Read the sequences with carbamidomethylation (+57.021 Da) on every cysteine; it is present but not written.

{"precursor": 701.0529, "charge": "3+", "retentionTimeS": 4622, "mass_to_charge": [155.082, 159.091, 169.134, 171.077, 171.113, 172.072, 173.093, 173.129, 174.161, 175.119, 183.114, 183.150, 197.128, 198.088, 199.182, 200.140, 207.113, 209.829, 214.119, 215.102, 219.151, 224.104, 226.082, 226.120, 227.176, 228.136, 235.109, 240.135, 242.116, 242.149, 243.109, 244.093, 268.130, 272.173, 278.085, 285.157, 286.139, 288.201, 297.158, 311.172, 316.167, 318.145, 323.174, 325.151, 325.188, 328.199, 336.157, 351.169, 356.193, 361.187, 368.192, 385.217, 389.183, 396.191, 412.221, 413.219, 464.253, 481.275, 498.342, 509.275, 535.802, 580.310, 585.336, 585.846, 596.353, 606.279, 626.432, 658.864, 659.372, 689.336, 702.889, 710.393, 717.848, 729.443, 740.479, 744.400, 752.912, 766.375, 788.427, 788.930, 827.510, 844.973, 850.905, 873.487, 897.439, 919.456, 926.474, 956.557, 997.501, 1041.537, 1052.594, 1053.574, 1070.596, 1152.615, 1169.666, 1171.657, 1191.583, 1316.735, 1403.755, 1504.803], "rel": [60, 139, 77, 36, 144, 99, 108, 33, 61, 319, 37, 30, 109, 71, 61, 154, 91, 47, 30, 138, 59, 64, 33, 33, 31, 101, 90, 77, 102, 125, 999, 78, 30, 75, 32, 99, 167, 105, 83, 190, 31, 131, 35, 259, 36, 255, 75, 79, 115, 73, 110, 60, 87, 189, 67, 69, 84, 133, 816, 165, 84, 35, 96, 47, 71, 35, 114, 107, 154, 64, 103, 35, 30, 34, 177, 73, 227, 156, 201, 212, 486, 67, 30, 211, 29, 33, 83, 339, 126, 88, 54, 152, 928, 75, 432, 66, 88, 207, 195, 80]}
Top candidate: AGNLGLATSFVNESNKPILR
Assignment confidence: 0.99
Other possibilities: none found
Calculated monoisotopic mass: 2100.1328 Da | Mass error: +2.0 ppm | Intensity explained: 71% | Bonds covered: 16 of 19 | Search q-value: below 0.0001 | Protein match: RNA helicase (BN1205_067220, B9PMM2) | Organism: Toxoplasma gondii | Measured neutral mass: 2100.137 Da | Order not shown by the fragments: A1-N3, P17-I18
What each peak is:
  243.109 b3
  1070.596 y9
  498.342 y4
  827.510 y7
  1169.666 y10
  956.557 y8
  175.119 y1
  328.199 a4
  752.912 y13++
  788.930 y14++ isotope
  873.487 y16++
  1316.735 y11
  788.427 y14++
  1403.755 y12
  396.191 b5-NH3
  740.479 y6
  509.275 b6-NH3
  659.372 y11++ isotope
  200.140 internal NL-CO
  1053.574 y9-NH3
  171.113 internal LG
  318.145 internal TSF-H2O
  242.149 internal GLA
  356.193 b4
  626.432 y5
  173.093 internal AT
  658.864 y11++
  288.201 y2
  228.136 internal NL
  172.072 internal GN
  285.157 internal GNL
  585.336 y10++
  207.113 internal SF-CO
  235.109 internal SF
  535.802 y9++
  1504.803 y13
  244.093 internal NE
  336.157 internal TSF
  744.400 y13-NH3++
  361.187 internal FVN
  413.219 b5
  844.973 y15++
  199.182 internal IL-CO
  155.082 internal AT-H2O
  385.217 a5
  1052.594 y9-H2O
  580.310 b7-NH3
  226.082 b3-NH3
  227.176 internal IL
  214.119 internal VN

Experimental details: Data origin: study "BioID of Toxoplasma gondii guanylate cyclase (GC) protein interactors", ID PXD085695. organism=Toxoplasma gondii RH. Proteins were cut into peptides with trypsin. Note that the instrument was Q Exactive.